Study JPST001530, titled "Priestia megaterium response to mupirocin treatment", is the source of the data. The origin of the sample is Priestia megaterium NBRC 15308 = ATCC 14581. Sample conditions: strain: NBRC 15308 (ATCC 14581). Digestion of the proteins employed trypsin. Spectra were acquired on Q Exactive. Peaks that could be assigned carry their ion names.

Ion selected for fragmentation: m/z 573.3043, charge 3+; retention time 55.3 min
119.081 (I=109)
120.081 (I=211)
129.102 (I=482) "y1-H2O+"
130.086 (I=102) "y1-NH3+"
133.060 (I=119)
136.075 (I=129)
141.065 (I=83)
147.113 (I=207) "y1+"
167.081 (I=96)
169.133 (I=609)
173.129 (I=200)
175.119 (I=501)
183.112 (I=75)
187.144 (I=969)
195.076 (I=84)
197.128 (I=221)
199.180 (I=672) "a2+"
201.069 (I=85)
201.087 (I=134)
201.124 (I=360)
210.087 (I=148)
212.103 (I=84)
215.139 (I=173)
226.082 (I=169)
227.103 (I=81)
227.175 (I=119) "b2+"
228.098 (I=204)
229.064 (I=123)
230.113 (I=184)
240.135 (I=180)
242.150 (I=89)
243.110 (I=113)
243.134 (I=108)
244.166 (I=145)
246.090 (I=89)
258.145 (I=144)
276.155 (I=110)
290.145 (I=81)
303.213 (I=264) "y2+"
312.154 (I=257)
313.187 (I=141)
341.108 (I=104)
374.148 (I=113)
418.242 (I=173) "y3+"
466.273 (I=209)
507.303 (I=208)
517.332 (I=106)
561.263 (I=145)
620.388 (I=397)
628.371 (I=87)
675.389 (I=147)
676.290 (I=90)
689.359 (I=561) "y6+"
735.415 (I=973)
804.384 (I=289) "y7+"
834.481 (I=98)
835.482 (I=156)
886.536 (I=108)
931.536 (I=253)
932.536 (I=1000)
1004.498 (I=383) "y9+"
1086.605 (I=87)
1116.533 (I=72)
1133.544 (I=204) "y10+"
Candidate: ILGTSLESLDAAEDRK (0.99)
Chemical formula: C72H124N20O28 | Error: +1.0 ppm | Intensity explained: 24% | Source protein: Carbamoyl phosphate synthase large chain (carB, A0A0B6AD44) | Residues: 653-668 | Residues the ladder does not order: G3-L6, S8-L9, A11-E13